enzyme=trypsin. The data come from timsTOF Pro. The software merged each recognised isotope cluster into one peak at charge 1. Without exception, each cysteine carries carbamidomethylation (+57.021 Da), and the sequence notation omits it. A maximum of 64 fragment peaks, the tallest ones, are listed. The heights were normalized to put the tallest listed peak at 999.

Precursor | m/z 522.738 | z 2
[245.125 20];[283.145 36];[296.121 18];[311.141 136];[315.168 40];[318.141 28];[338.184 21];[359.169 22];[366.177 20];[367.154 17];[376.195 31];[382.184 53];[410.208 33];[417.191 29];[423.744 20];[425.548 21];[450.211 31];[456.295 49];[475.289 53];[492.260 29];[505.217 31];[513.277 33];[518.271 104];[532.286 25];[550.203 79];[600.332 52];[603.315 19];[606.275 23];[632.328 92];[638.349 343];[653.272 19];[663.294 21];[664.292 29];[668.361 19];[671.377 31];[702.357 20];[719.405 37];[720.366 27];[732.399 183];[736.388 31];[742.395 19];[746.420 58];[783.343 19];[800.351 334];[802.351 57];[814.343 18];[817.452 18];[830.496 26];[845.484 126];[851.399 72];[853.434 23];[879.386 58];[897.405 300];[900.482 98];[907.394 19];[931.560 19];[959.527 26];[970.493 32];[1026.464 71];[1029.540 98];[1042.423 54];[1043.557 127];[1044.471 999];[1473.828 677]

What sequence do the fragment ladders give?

The neutral mass of the precursor (m/z 522.738, 2+) is 1043.461 Da.

y ions in order from the C-terminus, measured from water plus a proton (19.018):
y(n) 550.203: +531.185 = a stretch of undetermined residues
y(n) 663.294: +113.091 = L/I
y(n) 800.351: +137.057 = H
y(n) 897.405: +97.054 = P
From the end of the y ladder to the whole peptide (MH+): 147.06 = F

b ladder (N-terminus first), start = proton (1.007):
b2 245.125: +244.118 = a gap consistent with F + P, or L/I + M
b3 382.184: +137.059 = H
b5 632.328: +250.144 = a gap consistent with H + L/I
b7 879.386: +247.058 = a gap consistent with C(+57.02) + S
The gap from the last b ion to the whole peptide (MH+, less water) is 147.07, which corresponds to F

The complement of y 550.203 lies 137.05 from b 632.328: H

Combined: FPHLH[gap 247.058]F. These steps give only the mass of each gap. Leu and Ile weigh the same, so both are written L.

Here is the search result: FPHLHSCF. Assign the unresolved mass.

247.058 = SC[+57.0215] (calculated 247.063)
Total: 1043.465 Da calculated, 1043.461 Da from the precursor.

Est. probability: 99%
Peak labels: {"y4": 550.20, "y5": 663.29, "y6": 800.35, "y7": 897.41, "b2": 245.13, "b3": 382.18, "b5": 632.33, "b7": 879.39, "a7": 851.40, "parent": 1044.47}